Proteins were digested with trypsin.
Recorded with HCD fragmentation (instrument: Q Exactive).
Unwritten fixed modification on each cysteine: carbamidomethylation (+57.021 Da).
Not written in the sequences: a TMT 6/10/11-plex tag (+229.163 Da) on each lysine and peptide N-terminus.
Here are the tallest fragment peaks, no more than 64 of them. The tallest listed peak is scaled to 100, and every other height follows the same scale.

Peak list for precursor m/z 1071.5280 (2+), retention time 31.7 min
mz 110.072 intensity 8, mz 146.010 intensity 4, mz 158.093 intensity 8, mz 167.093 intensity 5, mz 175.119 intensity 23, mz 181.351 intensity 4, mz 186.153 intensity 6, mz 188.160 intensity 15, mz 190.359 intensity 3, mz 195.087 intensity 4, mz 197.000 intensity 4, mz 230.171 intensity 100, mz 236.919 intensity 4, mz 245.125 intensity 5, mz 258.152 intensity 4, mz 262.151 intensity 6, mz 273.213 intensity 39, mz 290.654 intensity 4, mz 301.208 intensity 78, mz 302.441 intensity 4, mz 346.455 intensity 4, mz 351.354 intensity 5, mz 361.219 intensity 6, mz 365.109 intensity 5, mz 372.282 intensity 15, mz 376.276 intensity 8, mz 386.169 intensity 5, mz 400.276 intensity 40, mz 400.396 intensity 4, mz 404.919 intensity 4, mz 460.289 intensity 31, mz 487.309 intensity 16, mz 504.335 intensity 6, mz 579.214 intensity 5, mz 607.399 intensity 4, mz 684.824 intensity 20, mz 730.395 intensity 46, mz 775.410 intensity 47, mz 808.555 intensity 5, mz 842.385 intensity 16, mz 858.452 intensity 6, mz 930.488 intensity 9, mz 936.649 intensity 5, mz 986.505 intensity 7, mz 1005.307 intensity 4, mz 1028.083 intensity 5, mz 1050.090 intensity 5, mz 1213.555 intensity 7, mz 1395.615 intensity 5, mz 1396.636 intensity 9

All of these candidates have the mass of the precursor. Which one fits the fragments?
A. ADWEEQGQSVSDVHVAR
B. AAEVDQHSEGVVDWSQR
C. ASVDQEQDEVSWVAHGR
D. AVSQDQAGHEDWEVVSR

Option D. The number of matched b and y ions is 2 for A, 2 for B, 4 for C and 12 for D.

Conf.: very strong
Fragment matches: 110.07 Imm-H | 158.09 y1-NH3 | 167.09 internal GH-CO | 175.12 y1 | 195.09 internal GH | 230.17 intact tag | 245.13 y2-NH3 | 262.15 y2 | 273.21 a1 | 301.21 b1 | 361.22 y3 | 372.28 a2 | 400.28 b2 | 460.29 y4 | 487.31 b3 | 730.40 b5 | 775.41 y6 | 858.45 b6 | 986.51 b8 | 1213.56 y10